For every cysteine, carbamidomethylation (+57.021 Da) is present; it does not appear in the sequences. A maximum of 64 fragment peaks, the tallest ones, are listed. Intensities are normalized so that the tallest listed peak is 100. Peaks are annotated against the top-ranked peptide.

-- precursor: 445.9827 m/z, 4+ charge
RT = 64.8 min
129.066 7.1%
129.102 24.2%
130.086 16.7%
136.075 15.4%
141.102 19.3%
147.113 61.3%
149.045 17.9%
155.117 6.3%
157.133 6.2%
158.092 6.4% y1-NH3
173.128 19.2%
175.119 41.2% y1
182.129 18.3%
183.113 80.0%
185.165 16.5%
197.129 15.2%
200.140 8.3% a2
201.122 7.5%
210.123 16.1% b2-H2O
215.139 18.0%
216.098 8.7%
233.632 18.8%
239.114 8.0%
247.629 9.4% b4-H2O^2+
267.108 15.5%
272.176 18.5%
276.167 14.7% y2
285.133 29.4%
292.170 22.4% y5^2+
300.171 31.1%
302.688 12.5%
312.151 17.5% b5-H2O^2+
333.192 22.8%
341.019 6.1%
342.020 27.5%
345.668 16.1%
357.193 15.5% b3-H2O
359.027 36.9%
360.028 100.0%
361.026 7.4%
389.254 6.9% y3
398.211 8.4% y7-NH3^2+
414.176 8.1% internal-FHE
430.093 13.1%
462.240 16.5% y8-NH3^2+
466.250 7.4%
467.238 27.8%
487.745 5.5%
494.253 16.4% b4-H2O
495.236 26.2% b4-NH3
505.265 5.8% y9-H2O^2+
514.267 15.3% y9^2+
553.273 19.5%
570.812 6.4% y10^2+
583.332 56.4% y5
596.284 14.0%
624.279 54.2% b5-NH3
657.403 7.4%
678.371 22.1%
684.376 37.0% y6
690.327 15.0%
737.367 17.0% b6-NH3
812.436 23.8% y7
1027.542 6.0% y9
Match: QVFHELSQQTHGITR
Assignment confidence: 99%
Other contenders: none
Modified residues: none
Elemental formula: C77H121N25O24
Precursor mass error: +0.0 ppm
Share of listed intensity explained: 35%
Taxon: Homo sapiens
Precursor neutral mass: 1779.902 Da
Order not shown by the fragments: Q1-E5, S7-Q8, H11-G12

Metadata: Species: Homo sapiens. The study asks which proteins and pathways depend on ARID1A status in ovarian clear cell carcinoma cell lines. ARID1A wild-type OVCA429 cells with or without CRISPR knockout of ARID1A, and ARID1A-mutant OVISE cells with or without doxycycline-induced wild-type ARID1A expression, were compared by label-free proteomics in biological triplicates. Cells lysed in SDS buffer, briefly run on NuPAGE gel, in-gel trypsin digestion; nanoACQUITY UPLC BEH C18 245 min gradient, Q Exactive Plus or HF, top-20 DDA; MaxQuant LFQ. The sample: strain: OVISE; material: cultured cells; genotype: ARID1A mutant with tet-inducible wild-type ARID1A; treatment: doxycycline (ARID1A induction); dose: 1 µg/ml; time: 96 h; medium: RPMI 1640 with 10% fetal calf serum. The protease here was trypsin. Peptides were fragmented with HCD.